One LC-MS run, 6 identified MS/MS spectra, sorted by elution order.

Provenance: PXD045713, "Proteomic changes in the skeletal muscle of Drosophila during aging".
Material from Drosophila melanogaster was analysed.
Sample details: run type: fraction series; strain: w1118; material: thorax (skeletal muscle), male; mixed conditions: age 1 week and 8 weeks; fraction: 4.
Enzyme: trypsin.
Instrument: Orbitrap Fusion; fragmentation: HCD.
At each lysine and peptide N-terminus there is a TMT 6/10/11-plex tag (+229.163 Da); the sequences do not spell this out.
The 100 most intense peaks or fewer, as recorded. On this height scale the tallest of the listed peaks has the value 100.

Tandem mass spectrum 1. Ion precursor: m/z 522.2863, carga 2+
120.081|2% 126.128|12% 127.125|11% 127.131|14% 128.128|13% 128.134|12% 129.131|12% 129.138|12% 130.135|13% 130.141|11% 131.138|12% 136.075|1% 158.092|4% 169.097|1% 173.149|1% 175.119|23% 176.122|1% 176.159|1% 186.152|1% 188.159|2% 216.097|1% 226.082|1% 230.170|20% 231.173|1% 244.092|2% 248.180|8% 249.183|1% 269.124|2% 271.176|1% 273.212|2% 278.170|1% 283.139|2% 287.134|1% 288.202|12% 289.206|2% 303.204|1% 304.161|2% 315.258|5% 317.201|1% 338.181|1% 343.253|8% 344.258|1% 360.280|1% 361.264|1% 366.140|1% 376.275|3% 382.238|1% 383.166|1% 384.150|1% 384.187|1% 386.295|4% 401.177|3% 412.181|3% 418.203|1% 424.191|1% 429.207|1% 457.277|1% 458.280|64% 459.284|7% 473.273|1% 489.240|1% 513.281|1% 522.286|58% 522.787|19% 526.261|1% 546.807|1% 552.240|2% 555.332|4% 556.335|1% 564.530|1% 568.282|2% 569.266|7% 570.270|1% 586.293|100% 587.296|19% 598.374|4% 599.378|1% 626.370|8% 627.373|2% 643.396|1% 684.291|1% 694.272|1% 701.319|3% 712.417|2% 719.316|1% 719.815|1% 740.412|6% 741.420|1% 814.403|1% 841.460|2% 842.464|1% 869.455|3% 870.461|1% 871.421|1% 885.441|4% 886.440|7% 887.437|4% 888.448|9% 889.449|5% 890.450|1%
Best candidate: LDPANER [confident, 99%]
Fragment assignments: 126.128 [reporter ion] | 127.125 [reporter ion] | 127.131 [reporter ion] | 128.128 [reporter ion] | 128.134 [reporter ion] | 129.131 [reporter ion] | 129.138 [reporter ion] | 130.135 [reporter ion] | 130.141 [reporter ion] | 131.138 [reporter ion] | 158.092 [y1-NH3] | 169.097 [int(PA)] | 175.119 [y1] | 176.122 [y1 13C] | 216.097 [int(NE-CO)] | 226.082 [int(NE-H2O)] | 230.170 [whole tag] | 231.173 [whole tag 13C] | 244.092 [int(NE)] | 283.139 [int(PAN)] | 287.134 [y2-NH3] | 304.161 [y2] | 315.258 [a1] | 343.253 [b1] | 344.258 [b1 13C] | 401.177 [y3-NH3] | 412.181 [int(PANE)] | 418.203 [y3] | 458.280 [b2] | 459.284 [b2 13C] | 489.240 [y4] | 513.281 [parent-H2O²⁺] | 522.286 [parent²⁺] | 522.787 [parent²⁺ 13C] | 555.332 [b3] | 556.335 [b3 13C] | 568.282 [y5-H2O] | 569.266 [y5-NH3] | 570.270 [y5-NH3 13C] | 586.293 [y5] | 587.296 [y5 13C] | 598.374 [a4] | 599.378 [a4 13C] | 626.370 [b4] | 627.373 [b4 13C] | 684.291 [y6-NH3] | 701.319 [y6] | 712.417 [a5] | 740.412 [b5] | 741.420 [b5 13C] | 841.460 [a6] | 842.464 [a6 13C] | 869.455 [b6] | 870.461 [b6 13C]

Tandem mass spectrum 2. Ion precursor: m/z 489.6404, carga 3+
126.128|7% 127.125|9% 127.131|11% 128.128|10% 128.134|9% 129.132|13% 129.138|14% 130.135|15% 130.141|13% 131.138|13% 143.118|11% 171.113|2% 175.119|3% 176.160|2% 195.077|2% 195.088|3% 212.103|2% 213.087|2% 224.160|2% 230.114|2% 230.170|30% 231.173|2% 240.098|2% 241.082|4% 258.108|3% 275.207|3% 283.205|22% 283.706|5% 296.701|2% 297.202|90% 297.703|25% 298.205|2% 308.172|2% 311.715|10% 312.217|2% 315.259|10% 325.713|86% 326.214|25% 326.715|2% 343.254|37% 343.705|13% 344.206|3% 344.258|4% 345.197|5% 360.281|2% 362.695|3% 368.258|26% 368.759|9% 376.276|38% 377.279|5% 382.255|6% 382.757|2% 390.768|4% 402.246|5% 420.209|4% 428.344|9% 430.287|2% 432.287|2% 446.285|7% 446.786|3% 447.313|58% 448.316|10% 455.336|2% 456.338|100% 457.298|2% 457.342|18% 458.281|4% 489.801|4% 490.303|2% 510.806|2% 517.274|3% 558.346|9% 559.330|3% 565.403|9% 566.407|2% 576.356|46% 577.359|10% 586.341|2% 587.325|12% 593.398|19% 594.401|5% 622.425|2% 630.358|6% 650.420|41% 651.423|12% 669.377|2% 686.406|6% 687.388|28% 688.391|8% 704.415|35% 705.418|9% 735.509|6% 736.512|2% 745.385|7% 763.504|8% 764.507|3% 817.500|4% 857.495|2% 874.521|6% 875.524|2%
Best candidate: LLHGIQEAK [confident, 99%]
Fragment assignments: 126.128 [reporter ion] | 127.125 [reporter ion] | 127.131 [reporter ion] | 128.128 [reporter ion] | 128.134 [reporter ion] | 129.132 [reporter ion] | 129.138 [reporter ion] | 130.135 [reporter ion] | 130.141 [reporter ion] | 131.138 [reporter ion] | 143.118 [int(GI-CO)] | 171.113 [int(GI)] | 195.088 [int(HG)] | 224.160 [y2²⁺] | 230.114 [int(QE-CO)] | 230.170 [whole tag] | 231.173 [whole tag 13C] | 240.098 [int(QE-H2O)] | 258.108 [int(QE)] | 297.202 [b3²⁺] | 297.703 [b3²⁺ 13C] | 298.205 [b3²⁺ 13C2] | 308.172 [int(LHG)] | 315.259 [a1] | 325.713 [b4²⁺] | 326.214 [b4²⁺ 13C] | 326.715 [b4²⁺ 13C2] | 343.254 [b1] | 343.705 [y4-H2O²⁺] | 344.206 [y4-H2O²⁺ 13C] | 344.258 [b1 13C] | 376.276 [y1] | 377.279 [y1 13C] | 382.255 [b5²⁺] | 382.757 [b5²⁺ 13C] | 428.344 [a2] | 430.287 [y2-NH3] | 446.285 [b6²⁺] | 446.786 [b6²⁺ 13C] | 447.313 [y2] | 448.316 [y2 13C] | 456.338 [b2] | 457.342 [b2 13C] | 510.806 [b7²⁺] | 558.346 [y3-H2O] | 559.330 [y3-NH3] | 565.403 [a3] | 566.407 [a3 13C] | 576.356 [y3] | 577.359 [y3 13C] | 593.398 [b3] | 594.401 [b3 13C] | 622.425 [a4] | 650.420 [b4] | 651.423 [b4 13C] | 686.406 [y4-H2O] | 687.388 [y4-NH3] | 688.391 [y4-NH3 13C] | 704.415 [y4] | 705.418 [y4 13C] | 735.509 [a5] | 736.512 [a5 13C] | 763.504 [b5] | 764.507 [b5 13C] | 817.500 [y5] | 857.495 [y6-NH3] | 874.521 [y6] | 875.524 [y6 13C]

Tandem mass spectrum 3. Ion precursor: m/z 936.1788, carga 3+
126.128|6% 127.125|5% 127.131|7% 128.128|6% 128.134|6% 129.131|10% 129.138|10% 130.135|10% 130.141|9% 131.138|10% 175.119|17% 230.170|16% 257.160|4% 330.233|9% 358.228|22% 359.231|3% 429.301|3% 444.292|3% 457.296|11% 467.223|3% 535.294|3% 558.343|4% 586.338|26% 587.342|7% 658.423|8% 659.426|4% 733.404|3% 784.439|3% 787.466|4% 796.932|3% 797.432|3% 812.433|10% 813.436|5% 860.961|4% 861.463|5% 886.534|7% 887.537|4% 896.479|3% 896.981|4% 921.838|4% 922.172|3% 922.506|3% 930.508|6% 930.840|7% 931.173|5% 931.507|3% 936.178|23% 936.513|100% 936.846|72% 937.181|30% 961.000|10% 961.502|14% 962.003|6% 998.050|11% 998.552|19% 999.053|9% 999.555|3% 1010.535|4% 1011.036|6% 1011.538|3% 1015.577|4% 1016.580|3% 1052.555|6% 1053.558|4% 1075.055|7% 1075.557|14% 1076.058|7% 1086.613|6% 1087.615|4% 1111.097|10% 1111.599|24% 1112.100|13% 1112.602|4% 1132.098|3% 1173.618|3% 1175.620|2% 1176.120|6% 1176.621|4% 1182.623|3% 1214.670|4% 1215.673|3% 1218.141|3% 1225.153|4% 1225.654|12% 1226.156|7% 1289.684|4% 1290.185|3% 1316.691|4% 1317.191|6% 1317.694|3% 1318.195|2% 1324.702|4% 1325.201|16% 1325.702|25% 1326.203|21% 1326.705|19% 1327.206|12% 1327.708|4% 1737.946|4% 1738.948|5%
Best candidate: QVEPETRPLGQQQAEVELTAVVR [confident, 99%]
Fragment assignments: 126.128 [reporter ion] | 127.125 [reporter ion] | 127.131 [reporter ion] | 128.128 [reporter ion] | 128.134 [reporter ion] | 129.131 [reporter ion] | 129.138 [reporter ion] | 130.135 [reporter ion] | 130.141 [reporter ion] | 131.138 [reporter ion] | 175.119 [y1] | 230.170 [whole tag] | 257.160 [y2-NH3] | 330.233 [a1] | 358.228 [b1] | 359.231 [b1 13C] | 429.301 [a2] | 444.292 [y4] | 457.296 [b2] | 535.294 [b7²⁺] | 558.343 [a3] | 586.338 [b3] | 587.342 [b3 13C] | 658.423 [y6] | 659.426 [y6 13C] | 784.439 [a5] | 787.466 [y7] | 796.932 [b12²⁺] | 797.432 [b12²⁺ 13C] | 812.433 [b5] | 813.436 [b5 13C] | 860.961 [b13²⁺] | 861.463 [b13²⁺ 13C] | 886.534 [y8] | 887.537 [y8 13C] | 896.479 [b14²⁺] | 896.981 [b14²⁺ 13C] | 930.508 [parent-NH3³⁺] | 930.840 [parent-NH3³⁺ 13C] | 931.173 [parent-NH3³⁺ 13C2] | 931.507 [parent-NH3³⁺ 13C3] | 936.178 [parent³⁺] | 961.000 [b15²⁺] | 961.502 [b15²⁺ 13C] | 962.003 [b15²⁺ 13C2] | 998.050 [y18²⁺] | 998.552 [y9-NH3] | 999.555 [y9-NH3 13C] | 1010.535 [b16²⁺] | 1011.036 [b16²⁺ 13C] | 1011.538 [b16²⁺ 13C2] | 1015.577 [y9] | 1016.580 [y9 13C] | 1052.555 [b7-NH3] | 1053.558 [b7-NH3 13C] | 1075.055 [b17²⁺] | 1075.557 [b17²⁺ 13C] | 1076.058 [b17²⁺ 13C2] | 1086.613 [y10] | 1087.615 [y10 13C] | 1111.097 [y20²⁺] | 1111.599 [y20²⁺ 13C] | 1112.100 [y20²⁺ 13C2] | 1112.602 [y20²⁺ 13C3] | 1173.618 [b19-NH3²⁺] | 1175.620 [y21²⁺] | 1176.120 [y21²⁺ 13C] | 1176.621 [y21²⁺ 13C2] | 1214.670 [y11] | 1215.673 [y11 13C] | 1225.153 [y22²⁺] | 1225.654 [y22²⁺ 13C] | 1226.156 [y22²⁺ 13C2] | 1737.946 [y16] | 1738.948 [y16 13C]

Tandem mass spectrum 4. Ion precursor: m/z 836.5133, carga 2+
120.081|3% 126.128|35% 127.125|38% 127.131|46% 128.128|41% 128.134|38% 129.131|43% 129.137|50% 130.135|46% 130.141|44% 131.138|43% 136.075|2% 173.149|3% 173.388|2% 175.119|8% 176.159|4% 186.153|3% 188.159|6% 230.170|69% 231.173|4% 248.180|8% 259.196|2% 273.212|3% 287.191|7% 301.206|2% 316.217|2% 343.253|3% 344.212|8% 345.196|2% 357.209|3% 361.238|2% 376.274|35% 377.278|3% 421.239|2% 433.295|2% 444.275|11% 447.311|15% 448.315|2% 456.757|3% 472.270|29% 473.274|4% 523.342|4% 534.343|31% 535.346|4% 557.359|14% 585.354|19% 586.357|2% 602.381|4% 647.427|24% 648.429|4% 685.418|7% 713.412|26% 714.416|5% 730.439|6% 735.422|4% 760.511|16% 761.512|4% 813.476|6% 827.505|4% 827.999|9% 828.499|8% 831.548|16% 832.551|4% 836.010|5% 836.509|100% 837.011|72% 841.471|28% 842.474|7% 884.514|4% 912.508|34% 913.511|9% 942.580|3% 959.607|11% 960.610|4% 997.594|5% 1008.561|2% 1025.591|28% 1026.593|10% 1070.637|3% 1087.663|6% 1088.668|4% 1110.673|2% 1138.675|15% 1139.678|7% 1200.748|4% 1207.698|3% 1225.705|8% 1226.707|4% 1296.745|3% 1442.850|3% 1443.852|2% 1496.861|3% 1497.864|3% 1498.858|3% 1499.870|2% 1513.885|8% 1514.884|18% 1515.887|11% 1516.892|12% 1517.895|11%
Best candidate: GGQLQQALLSAK [confident, 99%]
Fragment assignments: 126.128 [reporter ion] | 127.125 [reporter ion] | 127.131 [reporter ion] | 128.128 [reporter ion] | 128.134 [reporter ion] | 129.131 [reporter ion] | 129.137 [reporter ion] | 130.135 [reporter ion] | 130.141 [reporter ion] | 131.138 [reporter ion] | 230.170 [whole tag] | 231.173 [whole tag 13C] | 259.196 [a1] | 287.191 [b1] | 316.217 [a2] | 344.212 [b2] | 376.274 [y1] | 377.278 [y1 13C] | 444.275 [a3] | 447.311 [y2] | 448.315 [y2 13C] | 472.270 [b3] | 473.274 [b3 13C] | 534.343 [y3] | 535.346 [y3 13C] | 557.359 [a4] | 585.354 [b4] | 586.357 [b4 13C] | 647.427 [y4] | 648.429 [y4 13C] | 685.418 [a5] | 713.412 [b5] | 714.416 [b5 13C] | 760.511 [y5] | 761.512 [y5 13C] | 813.476 [a6] | 827.505 [parent-H2O²⁺] | 827.999 [parent-NH3²⁺] | 828.499 [parent-NH3²⁺ 13C] | 831.548 [y6] | 832.551 [y6 13C] | 836.509 [parent²⁺] | 837.011 [parent²⁺ 13C] | 841.471 [b6] | 842.474 [b6 13C] | 884.514 [a7] | 912.508 [b7] | 913.511 [b7 13C] | 942.580 [y7-NH3] | 959.607 [y7] | 960.610 [y7 13C] | 997.594 [a8] | 1008.561 [b8-NH3] | 1025.591 [b8] | 1026.593 [b8 13C] | 1070.637 [y8-NH3] | 1087.663 [y8] | 1088.668 [y8 13C] | 1110.673 [a9] | 1138.675 [b9] | 1139.678 [b9 13C] | 1200.748 [y9] | 1207.698 [b10-H2O] | 1225.705 [b10] | 1226.707 [b10 13C] | 1296.745 [b11]

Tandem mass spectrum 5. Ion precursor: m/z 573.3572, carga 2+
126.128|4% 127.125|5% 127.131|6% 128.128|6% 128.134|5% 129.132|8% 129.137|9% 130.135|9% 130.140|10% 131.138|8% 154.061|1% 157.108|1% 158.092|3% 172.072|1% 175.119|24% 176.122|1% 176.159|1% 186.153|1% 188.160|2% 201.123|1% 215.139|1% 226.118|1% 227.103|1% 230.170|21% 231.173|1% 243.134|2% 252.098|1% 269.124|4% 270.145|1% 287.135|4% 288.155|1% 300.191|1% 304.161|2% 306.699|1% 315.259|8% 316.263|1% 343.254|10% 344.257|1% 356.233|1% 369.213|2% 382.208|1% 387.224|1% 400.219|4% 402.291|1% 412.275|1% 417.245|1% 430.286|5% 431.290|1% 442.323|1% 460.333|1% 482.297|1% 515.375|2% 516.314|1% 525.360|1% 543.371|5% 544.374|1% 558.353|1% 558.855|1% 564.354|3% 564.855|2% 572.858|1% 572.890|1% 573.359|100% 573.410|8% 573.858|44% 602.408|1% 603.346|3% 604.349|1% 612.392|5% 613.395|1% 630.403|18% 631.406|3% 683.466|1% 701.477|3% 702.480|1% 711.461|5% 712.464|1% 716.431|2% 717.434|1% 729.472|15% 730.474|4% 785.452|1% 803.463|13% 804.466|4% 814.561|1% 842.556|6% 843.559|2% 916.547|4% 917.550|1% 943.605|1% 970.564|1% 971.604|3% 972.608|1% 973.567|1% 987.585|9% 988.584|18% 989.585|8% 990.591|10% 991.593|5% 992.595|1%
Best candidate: ISLSVLER [confident, 99%]
Fragment assignments: 126.128 [reporter ion] | 127.125 [reporter ion] | 127.131 [reporter ion] | 128.128 [reporter ion] | 128.134 [reporter ion] | 129.132 [reporter ion] | 129.137 [reporter ion] | 130.135 [reporter ion] | 130.140 [reporter ion] | 131.138 [reporter ion] | 157.108 [y1-H2O] | 158.092 [y1-NH3] | 175.119 [y1] | 176.122 [y1 13C] | 201.123 [int(SL)] | 215.139 [int(LE-CO)] | 230.170 [whole tag] | 231.173 [whole tag 13C] | 243.134 [int(LE)] | 270.145 [int(SLS-H2O)] | 287.135 [y2-NH3] | 288.155 [int(SLS)] | 300.191 [int(LSV)] | 304.161 [y2] | 315.259 [a1] | 316.263 [a1 13C] | 343.254 [b1] | 344.257 [b1 13C] | 387.224 [int(SLSV)] | 400.219 [y3-NH3] | 402.291 [a2] | 412.275 [b2-H2O] | 417.245 [y3] | 430.286 [b2] | 431.290 [b2 13C] | 515.375 [a3] | 516.314 [y4] | 525.360 [b3-H2O] | 543.371 [b3] | 544.374 [b3 13C] | 564.354 [parent-H2O²⁺] | 564.855 [parent-H2O²⁺ 13C] | 573.359 [parent²⁺] | 573.858 [parent²⁺ 13C] | 602.408 [a4] | 603.346 [y5] | 604.349 [y5 13C] | 612.392 [b4-H2O] | 613.395 [b4-H2O 13C] | 630.403 [b4] | 631.406 [b4 13C] | 701.477 [a5] | 702.480 [a5 13C] | 711.461 [b5-H2O] | 712.464 [b5-H2O 13C] | 716.431 [y6] | 717.434 [y6 13C] | 729.472 [b5] | 730.474 [b5 13C] | 785.452 [y7-H2O] | 803.463 [y7] | 804.466 [y7 13C] | 814.561 [a6] | 842.556 [b6] | 843.559 [b6 13C] | 943.605 [a7] | 971.604 [b7] | 972.608 [b7 13C]

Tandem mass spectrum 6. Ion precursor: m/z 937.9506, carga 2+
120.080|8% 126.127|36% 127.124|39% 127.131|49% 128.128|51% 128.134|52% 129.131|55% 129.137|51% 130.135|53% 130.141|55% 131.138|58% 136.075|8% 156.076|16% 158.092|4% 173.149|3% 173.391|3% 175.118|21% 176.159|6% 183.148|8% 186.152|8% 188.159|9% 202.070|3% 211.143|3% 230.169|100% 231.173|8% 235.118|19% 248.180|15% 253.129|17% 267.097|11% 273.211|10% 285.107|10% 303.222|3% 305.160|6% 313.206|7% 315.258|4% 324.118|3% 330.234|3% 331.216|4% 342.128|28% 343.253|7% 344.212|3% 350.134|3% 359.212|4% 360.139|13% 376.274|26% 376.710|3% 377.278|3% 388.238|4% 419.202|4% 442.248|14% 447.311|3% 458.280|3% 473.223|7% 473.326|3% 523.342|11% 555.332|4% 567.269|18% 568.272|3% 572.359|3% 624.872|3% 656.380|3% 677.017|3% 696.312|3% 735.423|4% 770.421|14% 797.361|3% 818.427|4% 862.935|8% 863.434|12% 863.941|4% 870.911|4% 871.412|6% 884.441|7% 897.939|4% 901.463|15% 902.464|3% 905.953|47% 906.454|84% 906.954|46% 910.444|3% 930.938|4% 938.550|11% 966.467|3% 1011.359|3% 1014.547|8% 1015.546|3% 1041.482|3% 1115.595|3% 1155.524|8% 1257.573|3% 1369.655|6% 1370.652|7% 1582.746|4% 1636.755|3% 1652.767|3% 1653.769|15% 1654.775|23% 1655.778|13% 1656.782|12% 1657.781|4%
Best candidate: M(+15.99)ELTNMLTEMNFR [probable, 90%]
Fragment assignments: 120.080 [imm. F] | 126.127 [reporter ion] | 127.124 [reporter ion] | 127.131 [reporter ion] | 128.128 [reporter ion] | 128.134 [reporter ion] | 129.131 [reporter ion] | 129.137 [reporter ion] | 130.135 [reporter ion] | 130.141 [reporter ion] | 131.138 [reporter ion] | 158.092 [y1-NH3] | 175.118 [y1] | 230.169 [whole tag] | 231.173 [whole tag 13C] | 305.160 [y2-NH3] | 419.202 [y3-NH3] | 442.248 [b2-CH4SO] | 555.332 [b3-CH4SO] | 567.269 [y4] | 568.272 [y4 13C] | 656.380 [b4-CH4SO] | 696.312 [y5] | 770.421 [b5-CH4SO] | 797.361 [y6] | 901.463 [b6-CH4SO] | 902.464 [b6-CH4SO 13C] | 905.953 [parent-CH4SO²⁺] | 906.454 [parent-CH4SO²⁺ 13C] | 906.954 [parent-CH4SO²⁺ 13C2] | 910.444 [y7] | 1014.547 [b7-CH4SO] | 1015.546 [b7-CH4SO 13C] | 1041.482 [y8] | 1115.595 [b8-CH4SO] | 1155.524 [y9] | 1369.655 [y11] | 1370.652 [y11 13C]